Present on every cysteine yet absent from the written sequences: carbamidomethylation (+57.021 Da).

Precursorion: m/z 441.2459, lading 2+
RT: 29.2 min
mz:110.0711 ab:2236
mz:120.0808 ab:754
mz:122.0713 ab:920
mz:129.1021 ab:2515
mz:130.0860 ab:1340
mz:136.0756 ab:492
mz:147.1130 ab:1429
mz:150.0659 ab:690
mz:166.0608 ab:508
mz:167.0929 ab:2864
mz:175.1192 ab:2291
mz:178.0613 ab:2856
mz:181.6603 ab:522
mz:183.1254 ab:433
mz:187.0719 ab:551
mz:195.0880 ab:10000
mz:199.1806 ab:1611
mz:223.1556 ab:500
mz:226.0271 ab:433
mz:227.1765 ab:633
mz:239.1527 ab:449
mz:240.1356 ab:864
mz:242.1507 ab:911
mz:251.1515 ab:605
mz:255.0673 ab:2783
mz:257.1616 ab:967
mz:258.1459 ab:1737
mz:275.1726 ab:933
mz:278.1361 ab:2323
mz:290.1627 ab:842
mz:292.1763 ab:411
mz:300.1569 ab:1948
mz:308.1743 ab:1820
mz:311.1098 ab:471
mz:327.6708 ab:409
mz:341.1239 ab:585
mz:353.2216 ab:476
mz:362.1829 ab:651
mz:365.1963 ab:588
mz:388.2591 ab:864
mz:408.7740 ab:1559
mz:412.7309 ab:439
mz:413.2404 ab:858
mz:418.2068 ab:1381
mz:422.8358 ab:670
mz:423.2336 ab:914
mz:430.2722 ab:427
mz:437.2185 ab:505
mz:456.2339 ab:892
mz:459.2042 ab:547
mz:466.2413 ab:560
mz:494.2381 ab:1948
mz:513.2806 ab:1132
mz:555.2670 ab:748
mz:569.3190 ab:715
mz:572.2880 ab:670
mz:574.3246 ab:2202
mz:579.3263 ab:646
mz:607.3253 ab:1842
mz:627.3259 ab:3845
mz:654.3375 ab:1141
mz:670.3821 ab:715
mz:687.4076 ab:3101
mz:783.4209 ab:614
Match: GHLGELQK (very strong)
Mods: none
Mass error: +0.7 ppm
Source protein: Sec-independent protein translocase protein TatB (tatB, P9WG99)
Organism: Mycobacterium tuberculosis
Precursor neutral mass: 880.477 Da
What each peak is:
ion	m/z
immonium H	110.07
y1-H2O	129.10
y1-NH3	130.09
y1	147.11
a2	167.09
internal GE	187.07
b2	195.09
internal HL-CO	223.16
internal LQ	242.15
internal HL	251.15
y2-H2O	257.16
y2-NH3	258.15
y2	275.17
b3-H2O	290.16
internal LGE	300.16
b3	308.17
b4	365.20
y3	388.26
y7^2+	412.73
internal LGEL	413.24
internal HLGE	437.22
a5	466.24
b5	494.24
y5	574.32
a6	579.33
b6	607.33
y6-NH3	670.38
y6	687.41

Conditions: The sample was taken from Mycobacterium tuberculosis H37Rv. Cleaved with trypsin. Spectra from Orbitrap Eclipse.